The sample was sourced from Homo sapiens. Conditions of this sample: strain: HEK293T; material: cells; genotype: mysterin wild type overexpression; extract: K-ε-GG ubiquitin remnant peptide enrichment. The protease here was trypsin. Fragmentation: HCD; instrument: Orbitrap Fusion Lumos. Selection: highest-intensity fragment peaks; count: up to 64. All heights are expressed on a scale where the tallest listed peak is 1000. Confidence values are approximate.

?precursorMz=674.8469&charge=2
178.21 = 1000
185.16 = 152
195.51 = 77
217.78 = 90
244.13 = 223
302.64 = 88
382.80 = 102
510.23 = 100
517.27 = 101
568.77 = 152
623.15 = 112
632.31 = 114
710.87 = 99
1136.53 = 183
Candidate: VLFDK(+114.04)DVNER (fairly high, 90%)
Modified residues: a diglycine remnant of ubiquitin on K5; Share of listed intensity explained: 27%; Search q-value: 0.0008; Source protein: Signal transducer and activator of transcription 1-alpha/beta (STAT1, P42224); Precursor neutral mass: 1347.679 Da; Order not fixed by the main ion series: V1-L2, F3-K5, V7-R10
Identified fragments: 185.16 (a2), 517.27 (y4), 568.77 (y8++), 632.31 (y5), 1136.53 (y8)